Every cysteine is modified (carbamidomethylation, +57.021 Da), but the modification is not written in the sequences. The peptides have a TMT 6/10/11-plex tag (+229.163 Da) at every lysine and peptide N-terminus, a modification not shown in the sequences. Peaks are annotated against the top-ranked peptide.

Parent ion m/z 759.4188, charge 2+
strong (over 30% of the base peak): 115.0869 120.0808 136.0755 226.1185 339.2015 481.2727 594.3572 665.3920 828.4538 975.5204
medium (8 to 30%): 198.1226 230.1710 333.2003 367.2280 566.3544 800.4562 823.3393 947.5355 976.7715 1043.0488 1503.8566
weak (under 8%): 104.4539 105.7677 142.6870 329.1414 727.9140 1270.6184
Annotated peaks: Imm-F (120.08), Imm-Y (136.08), internal PQ-CO (198.12), internal PQ (226.12), intact tag (230.17), internal PQI (339.20), b1 (367.23), b2 (481.27), a3 (566.35), b3 (594.36), b4 (665.39), a5 (800.46), b5 (828.45), b6 (975.52)
Likeliest peptide: HNIAYFPQIVS
Confidence: 0.99
Chemical formula: C69[13C]4H109N16[15N]O18
Calculated mass: 1516.8241 Da
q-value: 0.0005
Protein match: Isochorismatase domain-containing protein 2 (ISOC2, Q96AB3)
Observed mass: 1516.823 Da
Residues the ladder does not order: P7-S11

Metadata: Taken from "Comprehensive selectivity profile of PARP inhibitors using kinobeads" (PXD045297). Organism of origin: Homo sapiens. Conditions of this sample: material: lysate mix of HEK293, K-562, HepG2 cells and placenta; method: kinobeads pull-down, TMT labelled. For digestion, trypsin was used.